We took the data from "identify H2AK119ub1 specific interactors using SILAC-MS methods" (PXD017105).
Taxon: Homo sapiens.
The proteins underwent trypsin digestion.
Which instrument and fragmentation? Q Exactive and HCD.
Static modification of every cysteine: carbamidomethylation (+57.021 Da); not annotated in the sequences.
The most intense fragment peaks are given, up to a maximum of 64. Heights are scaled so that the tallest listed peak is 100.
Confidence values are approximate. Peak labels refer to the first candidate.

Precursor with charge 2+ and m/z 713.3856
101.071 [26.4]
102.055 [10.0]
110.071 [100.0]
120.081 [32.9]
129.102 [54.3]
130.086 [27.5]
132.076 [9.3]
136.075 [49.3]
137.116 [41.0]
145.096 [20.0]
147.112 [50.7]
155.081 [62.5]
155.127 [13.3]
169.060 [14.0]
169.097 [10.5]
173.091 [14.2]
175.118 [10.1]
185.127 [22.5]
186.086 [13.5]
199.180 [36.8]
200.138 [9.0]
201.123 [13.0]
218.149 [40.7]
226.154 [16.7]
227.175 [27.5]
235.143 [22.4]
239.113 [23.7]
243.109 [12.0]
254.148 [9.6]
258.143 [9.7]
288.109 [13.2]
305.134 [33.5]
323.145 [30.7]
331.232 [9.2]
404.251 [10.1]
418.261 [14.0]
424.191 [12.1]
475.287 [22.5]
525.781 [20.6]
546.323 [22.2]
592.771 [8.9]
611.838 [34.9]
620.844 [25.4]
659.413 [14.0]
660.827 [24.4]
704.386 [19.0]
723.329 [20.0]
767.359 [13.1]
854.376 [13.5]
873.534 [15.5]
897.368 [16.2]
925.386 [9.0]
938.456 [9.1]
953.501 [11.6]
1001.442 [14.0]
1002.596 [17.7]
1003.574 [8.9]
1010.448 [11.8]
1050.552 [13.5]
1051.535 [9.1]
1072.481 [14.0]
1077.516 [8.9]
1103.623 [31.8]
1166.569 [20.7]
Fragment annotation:
147.112: y1
218.149: y2
331.232: y3
418.261: y4
475.287: y5
546.323: y6
659.413: y7
873.534: y9
1103.623: y11
620.844: y12(2+)
186.086: b2
323.145: b3
424.191: b4
767.359: b7
129.102: y1-H2O
130.086: y1-NH3
200.138: y2-H2O
201.123: y2-NH3
611.838: y12-H2O(2+)
169.060: b2-NH3
305.134: b3-H2O
1077.516: b11-H2O
704.386: p-H2O(2+)
185.127: LA internal
199.180: LL-CO internal
227.175: LL internal
239.113: HT internal
258.143: GSL internal
101.071: imm(Q)
102.055: imm(E)
110.071: imm(H)
Interpretation: GQHTETLLAGSLAK, high
Modifications: none; Theoretical neutral mass: 1424.7623 Da; Error: -4.0 ppm; Share of listed intensity explained: 57%; Protein: General transcription factor IIH subunit 3 (GTF2H3, Q13889); Taxon: Homo sapiens